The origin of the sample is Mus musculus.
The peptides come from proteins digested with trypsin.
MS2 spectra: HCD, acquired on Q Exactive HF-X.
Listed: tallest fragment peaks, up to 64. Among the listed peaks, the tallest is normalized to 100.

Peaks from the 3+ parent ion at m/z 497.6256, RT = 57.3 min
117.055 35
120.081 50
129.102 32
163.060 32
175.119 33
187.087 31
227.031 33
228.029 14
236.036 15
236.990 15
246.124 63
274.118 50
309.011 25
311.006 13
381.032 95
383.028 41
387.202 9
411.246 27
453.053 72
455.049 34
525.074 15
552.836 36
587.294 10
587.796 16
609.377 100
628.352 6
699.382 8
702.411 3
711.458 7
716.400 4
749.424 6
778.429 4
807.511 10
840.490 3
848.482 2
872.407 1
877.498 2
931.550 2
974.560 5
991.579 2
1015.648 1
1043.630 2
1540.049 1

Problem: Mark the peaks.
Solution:
y1+ 175.119
y3+ 411.246
y8+ 991.579
y9++ 552.836
y10++ 609.377
y11++ 702.411
b2+ 274.118
b3+ 387.202
y6-NH3+ 778.429
y7-NH3+ 877.498
y8-NH3+ 974.560
a2+ 246.124

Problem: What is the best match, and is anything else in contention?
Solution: SWLLPVIRDHVR
Certainty: 99%

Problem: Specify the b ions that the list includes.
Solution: b2 and b3.

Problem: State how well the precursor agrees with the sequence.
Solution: Theoretical m/z 497.6245; mass error +2.1 ppm.

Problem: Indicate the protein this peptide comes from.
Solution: RRP12-like protein (Rrp12, Q6P5B0), residues 568 to 579.